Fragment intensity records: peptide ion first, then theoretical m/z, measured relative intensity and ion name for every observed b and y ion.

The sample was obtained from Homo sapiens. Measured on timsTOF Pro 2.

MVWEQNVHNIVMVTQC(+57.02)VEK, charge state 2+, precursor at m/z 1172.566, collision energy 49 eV
764.361|999 "y6"
863.429|436 "y7"
535.254|200 "y4"
1093.538|200 "y9"
1320.665|200 "y11"
1457.724|200 "y12"
994.470|182 "y8"

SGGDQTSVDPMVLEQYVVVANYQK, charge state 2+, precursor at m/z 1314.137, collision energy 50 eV
546.215|999 "b6"
847.343|858 "b9"
623.315|448 "y5"
1340.684|384 "y11"
920.520|371 "y8"
552.278|295 "y4"
633.247|282 "b7"
1287.589|282 "b13"
1174.505|166 "b12"
438.235|154 "y3"
732.316|128 "b8"
821.452|128 "y7"
1075.436|128 "b11"

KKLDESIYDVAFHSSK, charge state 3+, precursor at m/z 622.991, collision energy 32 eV
676.341|999 "y6"
814.467|925 "b7"
485.308|881 "b4"
388.208|793 "y7^2"
701.383|735 "b6"
605.304|705 "y5"
775.410|691 "y7"
890.437|661 "y8"
869.936|646 "y15^2"
338.674|573 "y6^2"
370.281|573 "b3"
546.782|573 "b9^2"
458.236|543 "y4"
527.254|470 "y9^2"
1053.500|470 "y9"
627.312|397 "y11^2"
614.351|353 "b5"
321.177|162 "y3"
977.530|162 "b8"
1092.557|162 "b9"
1253.616|147 "y11"

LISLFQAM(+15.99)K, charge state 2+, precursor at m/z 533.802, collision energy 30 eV
640.312|999 "y5"
773.456|846 "b7"
493.244|749 "y4"
753.396|583 "y6"
840.428|583 "y7"
314.207|430 "b3"
365.185|361 "y3"

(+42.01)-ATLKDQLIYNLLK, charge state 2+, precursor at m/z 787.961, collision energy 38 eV
1119.641|999 "y9"
650.387|844 "y5"
699.367|789 "b6"
487.324|608 "y4"
763.471|431 "y6"
328.187|406 "b3"
925.535|376 "b8"
571.309|369 "b5"
215.103|354 "b2"
373.281|317 "y3"
812.451|306 "b7"
260.197|302 "y2"
456.282|291 "b4"
876.555|273 "y7"
1004.614|192 "y8"
1202.642|162 "b10"
1088.599|140 "b9"
1247.736|107 "y10"
1315.726|92 "b11"

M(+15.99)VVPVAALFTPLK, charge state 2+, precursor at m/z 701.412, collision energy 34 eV
1056.645|999 "y10"
346.180|793 "b3"
443.232|496 "b4"
357.250|465 "y3"
959.592|366 "y9"
860.524|336 "y8"
1155.714|320 "y11"
542.301|305 "b5"
789.487|206 "y7"
458.297|198 "y4"
718.450|198 "y6"
1045.575|198 "b10"
605.366|168 "y5"
247.111|114 "b2"

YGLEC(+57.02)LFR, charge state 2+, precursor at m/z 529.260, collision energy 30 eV
724.345|999 "y5"
322.187|361 "y2"
894.450|350 "y7"
837.429|260 "y6"
595.302|248 "y4"
435.271|243 "y3"
334.176|231 "b3"
736.333|56 "b6"

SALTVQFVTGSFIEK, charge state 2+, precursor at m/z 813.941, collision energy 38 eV
272.160|999 "b3"
880.477|844 "y8"
1155.604|669 "y10"
781.409|569 "y7"
373.208|564 "b4"
1254.673|549 "y11"
1027.546|455 "y9"
536.308|355 "y4"
472.277|325 "b5"
680.361|280 "y6"
846.472|235 "b8"
1355.721|215 "y12"
623.340|195 "y5"
389.239|185 "y3"
747.404|140 "b7"
1004.541|135 "b10"
600.335|115 "b6"
947.520|115 "b9"
276.155|60 "y2"

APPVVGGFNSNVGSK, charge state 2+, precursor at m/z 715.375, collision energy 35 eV
578.330|999 "b7"
1261.654|879 "y13"
1065.532|731 "y11"
464.287|712 "b5"
266.150|675 "b3"
365.218|647 "b4"
291.166|583 "y3"
966.464|546 "y10"
705.353|444 "y7"
1164.601|407 "y12"
839.441|379 "b9"
521.308|305 "b6"
591.310|305 "y6"
725.398|287 "b8"
504.278|259 "y5"
909.442|213 "y9"
1196.606|204 "b13"
852.421|102 "y8"

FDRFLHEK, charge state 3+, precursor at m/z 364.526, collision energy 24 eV
472.751|999 "y7^2"
413.214|824 "y3"
679.356|631 "b5"
566.272|596 "b4"
419.204|438 "b3"
276.155|175 "y2"
526.298|175 "y4"

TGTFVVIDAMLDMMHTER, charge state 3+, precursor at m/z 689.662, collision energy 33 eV
804.349|999 "y6"
675.286|942 "y11^2"
781.362|714 "y13^2"
405.209|671 "y3"
1349.565|571 "y11"
919.376|514 "y7"
1032.460|500 "y8"
731.828|400 "y12^2"
402.678|385 "y6^2"
1163.501|385 "y9"
673.309|357 "y5"
542.268|328 "y4"
830.896|314 "y14^2"
582.254|171 "y9^2"

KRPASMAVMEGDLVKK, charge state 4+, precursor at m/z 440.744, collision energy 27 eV
453.293|999 "b4"
275.208|646 "y2"
371.705|539 "b7^2"
788.451|392 "y7"
659.409|382 "y6"
742.403|372 "b7"
654.339|362 "y12^2"
487.360|313 "y4"
421.239|274 "b8^2"
841.471|274 "b8"
602.387|264 "y5"
374.276|108 "y3"
919.492|108 "y8"